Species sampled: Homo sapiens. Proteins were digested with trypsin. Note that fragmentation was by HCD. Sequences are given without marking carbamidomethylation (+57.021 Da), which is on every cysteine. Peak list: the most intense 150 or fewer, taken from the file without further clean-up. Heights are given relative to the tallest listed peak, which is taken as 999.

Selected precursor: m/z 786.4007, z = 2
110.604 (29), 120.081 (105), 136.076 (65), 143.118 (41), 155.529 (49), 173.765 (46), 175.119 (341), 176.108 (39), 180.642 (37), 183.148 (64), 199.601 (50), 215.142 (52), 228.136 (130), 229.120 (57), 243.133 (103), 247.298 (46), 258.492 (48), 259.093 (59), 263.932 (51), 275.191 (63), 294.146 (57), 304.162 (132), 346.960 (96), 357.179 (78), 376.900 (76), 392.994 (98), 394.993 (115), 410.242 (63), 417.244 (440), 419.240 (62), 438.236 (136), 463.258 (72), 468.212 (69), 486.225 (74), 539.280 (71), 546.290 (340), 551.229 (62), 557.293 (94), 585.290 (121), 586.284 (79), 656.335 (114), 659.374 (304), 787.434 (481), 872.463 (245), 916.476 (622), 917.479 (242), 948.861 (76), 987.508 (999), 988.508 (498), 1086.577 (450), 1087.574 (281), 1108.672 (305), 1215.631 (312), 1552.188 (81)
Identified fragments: y1 +R = 175.119; y2 +E = 304.162; y3 +L = 417.244; y4 +E = 546.290; y5 +L = 659.374; y7 +EQ = 916.476; y8 +A = 987.508; y9 +V = 1086.577; y10 +E = 1215.631; b3 +GGL = 228.136; b4 +Q[Deamidated] = 357.179; b5 +E = 486.225; b6 +V = 585.290; b7 +A = 656.335; b5-H2O = 468.212; a6 = 557.293; int. LQ[Deamidated]-CO = 215.142; int. EV = 229.120; int. LQ[Deamidated] = 243.133; int. Q[Deamidated]E = 259.093; y7 isotope = 917.479; y8 isotope = 988.508; y9 isotope = 1087.574
Hits: {"GGLQ[Deamidated]EVAEQLELER": 0.99}
Formula: C66H110N18O26 | Calculated mass: 1570.7839 Da | Precursor error: +1.9 ppm | Intensity explained: 67% | Backbone bonds with an ion: 10 of 13 | Protein: CCR4-NOT transcription complex subunit 7 (CNOT7, Q9UIV1) | Order not shown by the fragments: G1-L3, E8-Q9